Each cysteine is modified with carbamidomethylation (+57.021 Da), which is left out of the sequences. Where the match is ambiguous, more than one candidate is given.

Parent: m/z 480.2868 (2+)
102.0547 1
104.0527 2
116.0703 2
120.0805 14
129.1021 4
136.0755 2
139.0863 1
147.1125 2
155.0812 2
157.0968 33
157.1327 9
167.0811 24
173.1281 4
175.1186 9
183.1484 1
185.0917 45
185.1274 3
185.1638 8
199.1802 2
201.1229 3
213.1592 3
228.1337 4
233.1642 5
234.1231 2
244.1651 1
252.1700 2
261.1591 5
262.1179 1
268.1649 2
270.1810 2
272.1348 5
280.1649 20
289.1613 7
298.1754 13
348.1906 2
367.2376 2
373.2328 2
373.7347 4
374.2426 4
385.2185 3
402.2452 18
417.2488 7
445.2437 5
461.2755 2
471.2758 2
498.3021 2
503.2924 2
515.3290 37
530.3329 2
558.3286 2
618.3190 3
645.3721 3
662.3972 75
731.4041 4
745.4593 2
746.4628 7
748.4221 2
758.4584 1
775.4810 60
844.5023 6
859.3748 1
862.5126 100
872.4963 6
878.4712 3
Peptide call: PSLFLINR
Conf.: confident
Alternative assignments: n/a
Intensity explained: 86%
Stretches of unproven order: none
Annotation:
y1	175.1186
y2	289.1613
y3	402.2452
y4	515.3290
y5	662.3972
y6	775.4810
y7	862.5126
b2	185.0917
b3	298.1754
b4	445.2437
b5	558.3286
y2-17	272.1348
y3-17	385.2185
y4-17	498.3021
y5-17	645.3721
y6-17	758.4584
y7-18	844.5023
b2-18	167.0811
b3-18	280.1649
a2	157.0968
a3	270.1810
a4	417.2488
a5	530.3329
precursor-18^2+	471.2758
internal SL-28	173.1281
internal SL	201.1229
internal IN	228.1337
internal LF-28	233.1642
internal LF	261.1591
internal SLF	348.1906
internal LFL	374.2426
internal SLFL	461.2755
F immonium	120.0805

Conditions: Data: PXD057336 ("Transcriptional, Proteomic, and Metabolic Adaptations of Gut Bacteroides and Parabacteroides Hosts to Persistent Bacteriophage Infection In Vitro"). Digestion: trypsin. Instrument = Orbitrap Exploris 480; fragmentation = HCD.